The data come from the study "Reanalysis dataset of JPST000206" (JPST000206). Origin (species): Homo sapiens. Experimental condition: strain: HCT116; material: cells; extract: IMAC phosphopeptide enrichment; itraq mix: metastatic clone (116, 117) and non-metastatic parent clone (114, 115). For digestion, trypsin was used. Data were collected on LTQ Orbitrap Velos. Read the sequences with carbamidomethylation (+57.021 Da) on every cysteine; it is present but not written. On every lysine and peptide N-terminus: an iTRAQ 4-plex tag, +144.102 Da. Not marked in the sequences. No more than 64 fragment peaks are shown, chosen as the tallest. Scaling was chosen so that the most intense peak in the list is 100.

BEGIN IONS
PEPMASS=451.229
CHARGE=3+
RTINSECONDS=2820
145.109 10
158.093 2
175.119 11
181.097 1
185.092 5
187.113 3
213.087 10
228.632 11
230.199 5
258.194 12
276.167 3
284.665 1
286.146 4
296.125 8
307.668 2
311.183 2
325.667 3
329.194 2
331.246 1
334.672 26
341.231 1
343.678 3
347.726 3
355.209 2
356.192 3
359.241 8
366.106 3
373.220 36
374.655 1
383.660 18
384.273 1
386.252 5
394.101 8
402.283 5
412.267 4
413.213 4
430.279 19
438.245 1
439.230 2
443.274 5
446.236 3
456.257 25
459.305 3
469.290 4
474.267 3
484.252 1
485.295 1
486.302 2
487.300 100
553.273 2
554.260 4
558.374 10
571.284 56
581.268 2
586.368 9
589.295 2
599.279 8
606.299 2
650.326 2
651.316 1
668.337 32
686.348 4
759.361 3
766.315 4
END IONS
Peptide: LTAGVPDT[+79.9663]PTR
Estimated probability: 0.99
PTMs: phosphorylation on T8
Calculated monoisotopic mass: 1350.6666 Da
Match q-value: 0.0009
Species: Homo sapiens
Observed mass: 1350.665 Da
Residues the ladder does not order: P6-T8
Fragment assignments:
b4	487.30
y5-H3PO4	571.28
y3	373.22
y6-H3PO4	668.34
y6-H3PO4(2+)	334.67
y4-H3PO4	456.26
b3	430.28
y6(2+)	383.66
b1	258.19
y4-H3PO4(2+)	228.63
y1	175.12
a5	558.37
intact tag	145.11
internal-PD	213.09
b5	586.37
b2	359.24
internal-PDT[+79.9663]	394.10
a3	402.28
a1	230.20
internal-PD-CO	185.09
b3-H2O	412.27
y6	766.32
b4-H2O	469.29
y5-H3PO4(2+)	286.15
y2	276.17
y3(2+)	187.11
y3-NH3	356.19
a4	459.31
y3-H2O	355.21
y1-NH3	158.09
b2-H2O	341.23
y6-H2O(2+)	374.66
a2	331.25